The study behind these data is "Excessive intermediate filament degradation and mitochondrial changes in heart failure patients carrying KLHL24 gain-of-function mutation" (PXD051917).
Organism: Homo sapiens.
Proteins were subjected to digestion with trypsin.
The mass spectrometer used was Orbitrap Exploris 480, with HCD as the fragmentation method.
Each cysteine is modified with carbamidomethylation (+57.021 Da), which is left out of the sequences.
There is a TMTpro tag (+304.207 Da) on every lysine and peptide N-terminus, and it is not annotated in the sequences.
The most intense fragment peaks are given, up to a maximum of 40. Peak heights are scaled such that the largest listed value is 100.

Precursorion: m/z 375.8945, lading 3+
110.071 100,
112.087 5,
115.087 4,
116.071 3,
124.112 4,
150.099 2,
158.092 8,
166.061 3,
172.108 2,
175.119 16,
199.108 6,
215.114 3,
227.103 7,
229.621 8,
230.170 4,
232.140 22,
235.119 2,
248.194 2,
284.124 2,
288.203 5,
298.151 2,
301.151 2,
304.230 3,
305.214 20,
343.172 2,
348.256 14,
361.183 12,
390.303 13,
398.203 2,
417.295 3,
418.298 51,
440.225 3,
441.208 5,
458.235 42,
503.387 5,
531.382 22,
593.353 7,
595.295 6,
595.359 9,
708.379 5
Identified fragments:
175.119,y1 +R
232.140,y2 +G
361.183,y3 +E
458.235,y4 +P
229.621,y4++
595.295,y5 +H
298.151,y5++
708.379,y6 +I
418.298,b1 +L
531.382,b2 +I
158.092,y1-NH3
215.114,y2-NH3
343.172,y3-H2O
440.225,y4-H2O
441.208,y4-NH3
390.303,a1
503.387,a2
199.108,PE-CO internal
227.103,PE internal
235.119,HP internal
284.124,PEG internal
110.071,immonium H
112.087,immonium R-NH3
305.214,intact tag
Leading candidate: LIHPEGR
ID confidence: 0.99
PTMs: only the fixed ones; Formula: C44[13C]7H85N13[15N]2O13; Calculated mass: 1124.6627 Da; Matched intensity: 85%; Bonds covered: 6 of 6; Protein match: Sacsin (SACS, Q9NZJ4); Residues: 2113-2119; Taxon: Homo sapiens; Observed mass: 1124.662 Da; Residues whose order the peaks leave open: none